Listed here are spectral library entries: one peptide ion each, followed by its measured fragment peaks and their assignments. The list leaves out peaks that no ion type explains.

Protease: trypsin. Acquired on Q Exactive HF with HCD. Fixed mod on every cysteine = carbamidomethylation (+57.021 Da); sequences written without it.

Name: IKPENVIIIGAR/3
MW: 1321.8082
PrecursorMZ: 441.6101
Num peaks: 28
158.093 8 y1-17
175.119 26 y1
199.109 4 internal PE-28
199.181 13 internal II-28
227.103 8 internal PE
227.176 5 internal II
229.129 3 y2-17
242.189 3 b2
286.151 14 y3-17
303.178 39 y3
327.203 8 internal NVI
341.146 23 internal PEN
399.234 6 y4-17
416.262 57 y4
512.324 2 y5-17
529.346 100 y5
553.296 9 internal PENVI
565.296 6 b5-17
582.326 11 b5
642.429 22 y6
653.401 5 a6
664.368 8 b6-17
681.393 23 b6
777.452 2 b7-17
794.476 9 b7
855.538 3 y8
907.559 2 b8
984.582 2 y9
How sure: probable